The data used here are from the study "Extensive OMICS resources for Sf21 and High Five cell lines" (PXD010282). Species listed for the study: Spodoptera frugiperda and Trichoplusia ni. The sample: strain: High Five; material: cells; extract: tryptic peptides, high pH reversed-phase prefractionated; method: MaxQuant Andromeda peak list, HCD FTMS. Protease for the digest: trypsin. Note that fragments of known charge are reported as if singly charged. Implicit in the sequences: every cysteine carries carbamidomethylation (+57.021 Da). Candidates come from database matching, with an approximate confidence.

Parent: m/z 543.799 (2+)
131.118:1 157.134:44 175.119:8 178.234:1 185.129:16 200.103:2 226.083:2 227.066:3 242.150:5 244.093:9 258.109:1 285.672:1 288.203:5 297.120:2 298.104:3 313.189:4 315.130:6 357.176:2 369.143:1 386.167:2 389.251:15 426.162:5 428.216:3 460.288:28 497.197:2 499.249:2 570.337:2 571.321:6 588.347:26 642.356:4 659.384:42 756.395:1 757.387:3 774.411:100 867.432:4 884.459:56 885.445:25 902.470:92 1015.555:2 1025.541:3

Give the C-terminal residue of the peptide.
Arginine, R.

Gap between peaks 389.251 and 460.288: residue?
They sit 71.037 apart, and that matches alanine (A) (residue mass 71.037).

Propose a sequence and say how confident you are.
ALQDAQATLR, confident

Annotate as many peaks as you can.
{"a2": 157.13, "y1": 175.12, "b2": 185.13, "int. AQ": 200.10, "int. LQ": 242.15, "int. QD": 244.09, "y5-H2O++": 285.67, "y2": 288.20, "b3": 313.19, "int. QDA": 315.13, "int. LQD": 357.18, "int. DAQA": 386.17, "y3": 389.25, "b4": 428.22, "y4": 460.29, "b5": 499.25, "y5-H2O": 570.34, "y5-NH3": 571.32, "y5": 588.35, "y6-NH3": 642.36, "y6": 659.38, "y7-H2O": 756.40, "y7-NH3": 757.39, "y7": 774.41, "y8-H2O": 884.46, "y8-NH3": 885.45, "y8": 902.47, "y9": 1015.56}

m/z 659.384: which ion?
m/z 659.384 is identified as y6, representing the last 6 residues (AQATLR), charge 1+.